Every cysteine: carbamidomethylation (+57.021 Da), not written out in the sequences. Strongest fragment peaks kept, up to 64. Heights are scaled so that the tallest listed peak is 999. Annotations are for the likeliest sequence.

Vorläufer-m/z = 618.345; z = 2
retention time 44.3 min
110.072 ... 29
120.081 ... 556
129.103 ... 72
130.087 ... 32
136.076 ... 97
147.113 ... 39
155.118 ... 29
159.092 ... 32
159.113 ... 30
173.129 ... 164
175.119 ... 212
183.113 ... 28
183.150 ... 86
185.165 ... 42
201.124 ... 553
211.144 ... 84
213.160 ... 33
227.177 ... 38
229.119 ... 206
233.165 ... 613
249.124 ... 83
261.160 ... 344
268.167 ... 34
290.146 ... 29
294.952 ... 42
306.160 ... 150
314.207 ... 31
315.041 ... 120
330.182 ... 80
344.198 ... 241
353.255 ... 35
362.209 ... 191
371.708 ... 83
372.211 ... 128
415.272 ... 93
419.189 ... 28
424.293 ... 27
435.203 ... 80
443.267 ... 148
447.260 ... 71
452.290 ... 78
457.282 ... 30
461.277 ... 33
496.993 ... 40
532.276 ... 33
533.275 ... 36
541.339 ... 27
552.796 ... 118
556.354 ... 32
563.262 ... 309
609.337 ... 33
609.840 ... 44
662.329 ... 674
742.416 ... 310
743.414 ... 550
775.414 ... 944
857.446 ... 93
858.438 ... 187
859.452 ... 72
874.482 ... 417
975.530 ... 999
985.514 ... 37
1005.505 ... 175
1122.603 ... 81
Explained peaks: 175.119 y1 +R | 306.160 y2 +M | 435.203 y3 +E | 563.262 y4 +Q | 662.329 y5 +V | 775.414 y6 +L | 874.482 y7 +V | 975.530 y8 +T | 1122.603 y9 +F | 261.160 b2 +LF | 362.209 b3 +T | 461.277 b4 +V | 552.796 y9-H2O 2+ | 344.198 b3-H2O | 443.267 b4-H2O | 556.354 b5-H2O | 233.165 a2 | 609.337 precursor-H2O 2+ | 173.129 int TV-CO | 183.113 int TV-H2O | 185.165 int VL-CO | 201.124 int TV | 213.160 int VL | 249.124 int FT | 314.207 int TVL | 120.081 immonium F | 609.840 precursor-H2O 2+ M+1
Candidate: LFTVLVQEMR, 99%
Modified residues: none | Formula: C56H94N14O15S | Intensity explained: 69% | Bond coverage: 9 of 9 | Observed mass: 1234.675 Da | Residues the ladder does not order: none

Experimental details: The sample comes from Homo sapiens. Dissociation method: HCD.